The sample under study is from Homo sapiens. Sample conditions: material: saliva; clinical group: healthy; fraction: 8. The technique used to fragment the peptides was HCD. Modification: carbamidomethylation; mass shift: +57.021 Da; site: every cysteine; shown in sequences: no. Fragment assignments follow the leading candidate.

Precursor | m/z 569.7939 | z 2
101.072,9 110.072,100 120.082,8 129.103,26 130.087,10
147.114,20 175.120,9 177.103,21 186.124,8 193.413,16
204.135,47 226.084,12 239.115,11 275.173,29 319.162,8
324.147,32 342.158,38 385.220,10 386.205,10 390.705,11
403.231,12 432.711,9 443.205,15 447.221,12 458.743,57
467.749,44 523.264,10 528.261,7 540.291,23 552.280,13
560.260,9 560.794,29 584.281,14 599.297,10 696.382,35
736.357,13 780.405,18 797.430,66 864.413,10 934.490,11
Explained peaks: 147.114 = y1, 204.135 = y2, 275.173 = y3, 403.231 = y4, 540.291 = y5, 696.382 = y7, 797.430 = y8, 934.490 = y9, 467.749 = y9^2, 342.158 = b3, 443.205 = b4, 599.297 = b6, 736.357 = b7, 864.413 = b8, 432.711 = b8^2, 129.103 = y1-H2O, 130.087 = y1-NH3, 186.124 = y2-H2O, 385.220 = y4-H2O, 386.205 = y4-NH3, 523.264 = y5-NH3, 780.405 = y8-NH3, 390.705 = y8-NH3^2, 458.743 = y9-H2O^2, 324.147 = b3-H2O, 177.103 = a2, 560.794 = precursor-H2O^2, 239.115 = internal HT, 101.072 = imm(Q), 110.072 = imm(H), 120.082 = imm(F)
Peptide: GFHTGVHQAGK
Probability correct: 99%
Modifications: none; Chemical formula: C50H75N17O14; Taxon: Homo sapiens; Observed mass: 1137.573 Da